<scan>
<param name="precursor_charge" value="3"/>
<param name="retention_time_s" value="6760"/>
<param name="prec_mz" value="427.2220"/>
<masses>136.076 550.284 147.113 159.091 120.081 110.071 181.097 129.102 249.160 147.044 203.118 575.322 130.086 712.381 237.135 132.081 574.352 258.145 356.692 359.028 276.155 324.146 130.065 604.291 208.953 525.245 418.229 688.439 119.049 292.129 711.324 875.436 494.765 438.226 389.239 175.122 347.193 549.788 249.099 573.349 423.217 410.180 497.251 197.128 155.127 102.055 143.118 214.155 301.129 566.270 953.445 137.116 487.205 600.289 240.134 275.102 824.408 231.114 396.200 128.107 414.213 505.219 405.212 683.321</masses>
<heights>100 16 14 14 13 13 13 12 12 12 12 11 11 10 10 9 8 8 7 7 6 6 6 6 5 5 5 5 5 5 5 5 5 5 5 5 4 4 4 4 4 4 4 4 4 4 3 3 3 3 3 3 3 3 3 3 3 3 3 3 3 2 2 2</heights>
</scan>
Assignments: 102.055 -> imm(E); 110.071 -> imm(H); 129.102 -> y1-H2O; 130.086 -> y1-NH3; 136.076 -> imm(Y); 147.113 -> y1; 159.091 -> imm(W); 258.145 -> y2-H2O; 275.102 -> b2-NH3; 276.155 -> y2; 292.129 -> b2; 301.129 -> int YH; 324.146 -> int HW; 356.692 -> y5²⁺; 389.239 -> y3; 405.212 -> b3; 414.213 -> int LYH; 438.226 -> y6²⁺; 487.205 -> int YHW; 494.765 -> y7²⁺; 549.788 -> y8-H2O²⁺; 550.284 -> y8-NH3²⁺; 566.270 -> int HWLE; 575.322 -> y4; 600.289 -> int LYHW; 712.381 -> y5; 875.436 -> y6
Peptide: YQLYHWLEK
Confidence in the match: confident, 99%
Close rivals: nothing close
Modified residues: none; Formula: C63H86N14O15; Monoisotopic mass: 1278.6397 Da; Intensity explained: 58%; Bonds covered: 7 of 8; Organism: Homo sapiens; Residues the ladder does not order: Y1-Q2

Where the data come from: Sampled organism(s): Homo sapiens. Proteolysis was carried out with trypsin. Fragmentation was done with HCD.